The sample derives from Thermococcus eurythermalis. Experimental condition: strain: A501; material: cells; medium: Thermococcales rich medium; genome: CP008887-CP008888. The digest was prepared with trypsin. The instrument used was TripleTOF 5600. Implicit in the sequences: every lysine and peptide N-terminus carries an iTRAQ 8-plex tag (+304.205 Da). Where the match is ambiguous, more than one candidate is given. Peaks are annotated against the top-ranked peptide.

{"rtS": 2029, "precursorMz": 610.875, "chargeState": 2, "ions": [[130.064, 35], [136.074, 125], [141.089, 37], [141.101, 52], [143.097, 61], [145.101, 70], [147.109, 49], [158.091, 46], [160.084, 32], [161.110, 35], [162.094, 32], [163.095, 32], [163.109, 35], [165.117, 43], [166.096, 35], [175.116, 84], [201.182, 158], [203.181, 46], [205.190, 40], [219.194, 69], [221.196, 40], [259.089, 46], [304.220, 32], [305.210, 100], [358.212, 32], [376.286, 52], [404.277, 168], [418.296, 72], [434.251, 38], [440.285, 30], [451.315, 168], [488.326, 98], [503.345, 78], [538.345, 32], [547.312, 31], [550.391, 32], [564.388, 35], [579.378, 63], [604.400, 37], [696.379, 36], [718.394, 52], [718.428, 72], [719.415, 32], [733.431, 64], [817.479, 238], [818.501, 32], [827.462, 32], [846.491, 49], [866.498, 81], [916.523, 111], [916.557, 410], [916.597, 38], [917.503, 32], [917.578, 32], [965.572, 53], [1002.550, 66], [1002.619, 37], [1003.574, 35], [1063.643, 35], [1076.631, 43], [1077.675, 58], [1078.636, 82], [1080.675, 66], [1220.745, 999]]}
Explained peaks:
* 175.116 = y1
* 488.326 = y4
* 718.394 = y6
* 817.479 = y7
* 404.277 = b1
* 503.345 = b2
* 604.400 = b3
* 733.431 = b4
* 158.091 = y1-17
* 358.212 = y3-17
* 376.286 = a1
* 1220.745 = prec
* 305.210 = intact tag
Potential peptides:
#1 VVTELLSR | 98%
Mods: only the fixed ones; Elemental formula: C47[13C]7H97N14[15N]O16; Calculated mass: 1219.7443 Da; Bonds covered: 5 of 7; Protein: Glycogen synthase (TEU_03535, A0A097QSR7); Location: 317-324; Species: Thermococcus eurythermalis; Observed mass: 1219.735 Da